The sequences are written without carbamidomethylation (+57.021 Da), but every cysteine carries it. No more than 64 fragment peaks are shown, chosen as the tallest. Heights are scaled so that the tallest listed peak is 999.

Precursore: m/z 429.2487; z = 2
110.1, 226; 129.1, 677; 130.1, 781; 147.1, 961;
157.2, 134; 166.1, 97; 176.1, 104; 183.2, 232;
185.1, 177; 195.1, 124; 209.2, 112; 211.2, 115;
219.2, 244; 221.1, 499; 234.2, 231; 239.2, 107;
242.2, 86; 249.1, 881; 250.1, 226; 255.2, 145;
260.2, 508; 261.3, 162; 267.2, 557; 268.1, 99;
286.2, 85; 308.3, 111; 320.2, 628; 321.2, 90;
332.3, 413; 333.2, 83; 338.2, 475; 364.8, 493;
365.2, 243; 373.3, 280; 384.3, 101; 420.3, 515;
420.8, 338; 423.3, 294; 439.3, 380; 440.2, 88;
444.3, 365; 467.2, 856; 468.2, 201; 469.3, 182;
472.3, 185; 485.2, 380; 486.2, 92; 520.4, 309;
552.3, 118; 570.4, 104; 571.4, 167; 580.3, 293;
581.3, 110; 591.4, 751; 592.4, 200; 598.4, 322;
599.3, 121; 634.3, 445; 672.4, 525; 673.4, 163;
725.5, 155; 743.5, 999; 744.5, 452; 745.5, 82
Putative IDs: {"EHAFLLK": "very high"}
Elemental formula: C41H64N10O10
Calculated mass: 856.4807 Da
Precursor error: +2.5 ppm
Explained intensity: 51%
Source protein: Elongation factor 1-alpha (tuf, A9A3J8)
Organism: Nitrosopumilus maritimus
Measured neutral mass: 856.483 Da
Order not fixed by the main ion series: none
Peak annotations:
- y1, 147.1
- b2-H2O, 249.1
- b4-H2O, 467.2
- y5, 591.4
- y1-H2O, 129.1
- b3-H2O, 320.2
- b2, 267.2
- p-H2O++, 420.3
- y2, 260.2
- y6++, 364.8
- b3, 338.2
- b4, 485.2
- b5, 598.4
- y4, 520.4
- b5-H2O, 580.3
- y3, 373.3
- Imm-H, 110.1
- b4-H2O isotope, 468.2
- y5 isotope, 592.4
- b5 isotope, 599.3
- b5-H2O isotope, 581.3
- a2, 239.2
- b4 isotope, 486.2
- y2-H2O, 242.2

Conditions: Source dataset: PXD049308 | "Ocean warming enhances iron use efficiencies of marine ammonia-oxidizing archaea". The sample material stems from Nitrosopumilus maritimus SCM1. Sample details: strain: SCM1; material: whole cells; medium: trace metal clean medium with 1 mM ammonia. The sample was digested using trypsin. Note that the instrument was Orbitrap Fusion. The fragment scans are low resolution (about ±0.5 m/z).